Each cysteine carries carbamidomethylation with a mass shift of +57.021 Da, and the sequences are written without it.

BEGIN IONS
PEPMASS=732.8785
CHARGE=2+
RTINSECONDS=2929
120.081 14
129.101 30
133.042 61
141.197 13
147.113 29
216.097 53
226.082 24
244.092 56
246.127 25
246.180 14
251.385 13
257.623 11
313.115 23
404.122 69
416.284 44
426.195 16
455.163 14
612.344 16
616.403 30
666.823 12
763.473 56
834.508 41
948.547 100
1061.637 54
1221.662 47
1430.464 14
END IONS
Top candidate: NECLNAFTVGLVK [very strong]
Chemical formula: C64H105N17O20S
Theoretical neutral mass: 1463.7443 Da
Cleavages seen: 9 of 12
Protein match: FANCD2 (fcd-2, Q9U2H4)
Taxon: Caenorhabditis elegans
Precursor neutral mass: 1463.742 Da
Fragment ions:
948.547  y9
404.122  b3
133.042  imm. C(cam)
763.473  y7
244.092  b2
1061.637  y10
216.097  a2
1221.662  y11
416.284  y4
834.508  y8
616.403  y6
129.101  y1-H2O
147.113  y1
226.082  b2-H2O
246.180  y2
120.081  imm. F

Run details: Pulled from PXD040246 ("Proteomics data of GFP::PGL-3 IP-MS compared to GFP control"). The sample comes from Caenorhabditis elegans. Proteins were digested with trypsin. Fragmentation by HCD; spectra measured on Orbitrap Exploris 480.